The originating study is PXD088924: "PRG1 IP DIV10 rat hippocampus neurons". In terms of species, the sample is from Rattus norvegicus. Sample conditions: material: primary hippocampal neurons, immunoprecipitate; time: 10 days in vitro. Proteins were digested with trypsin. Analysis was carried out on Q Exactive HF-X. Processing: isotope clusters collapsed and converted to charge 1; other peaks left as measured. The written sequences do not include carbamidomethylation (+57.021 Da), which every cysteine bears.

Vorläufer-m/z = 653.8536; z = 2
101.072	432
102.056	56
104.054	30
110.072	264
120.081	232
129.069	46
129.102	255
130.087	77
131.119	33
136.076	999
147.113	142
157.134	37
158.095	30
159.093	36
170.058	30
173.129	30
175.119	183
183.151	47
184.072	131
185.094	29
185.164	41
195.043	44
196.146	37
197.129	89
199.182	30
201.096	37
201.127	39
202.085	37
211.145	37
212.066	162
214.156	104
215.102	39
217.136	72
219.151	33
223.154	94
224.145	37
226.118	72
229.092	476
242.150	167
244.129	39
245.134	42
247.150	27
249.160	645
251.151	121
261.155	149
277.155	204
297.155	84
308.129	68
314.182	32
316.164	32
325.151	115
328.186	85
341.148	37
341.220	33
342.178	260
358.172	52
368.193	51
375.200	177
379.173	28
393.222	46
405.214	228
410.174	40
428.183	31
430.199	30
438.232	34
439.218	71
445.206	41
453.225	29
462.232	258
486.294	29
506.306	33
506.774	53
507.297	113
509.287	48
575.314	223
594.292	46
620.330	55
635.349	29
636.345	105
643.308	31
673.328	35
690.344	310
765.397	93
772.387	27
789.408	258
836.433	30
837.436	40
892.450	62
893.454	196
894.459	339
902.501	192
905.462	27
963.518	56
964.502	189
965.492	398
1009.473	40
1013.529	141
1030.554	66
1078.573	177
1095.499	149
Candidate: YLQLVDLSNNK
Estimated confidence: very high, 99%
Modified residues: none
Precursor mass error: -0.2 ppm
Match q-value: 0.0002
Observed mass: 1305.693 Da
Residues the ladder does not order: Y1-L2
Peak annotations:
  147.113 y1
  261.155 y2
  375.200 y3
  462.232 y4
  575.314 y5
  690.344 y6
  789.408 y7
  902.501 y8
  1030.554 y9
  277.155 b2
  405.214 b3
  129.102 y1-H2O
  130.087 y1-NH3
  244.129 y2-NH3
  358.172 y3-NH3
  445.206 y4-NH3
  772.387 y7-NH3
  1013.529 y9-NH3
  506.774 y9-H2O 2+
  249.160 a2
  328.186 int(LVD)
  341.220 int(QLV)
  101.072 immonium Q
  136.076 immonium Y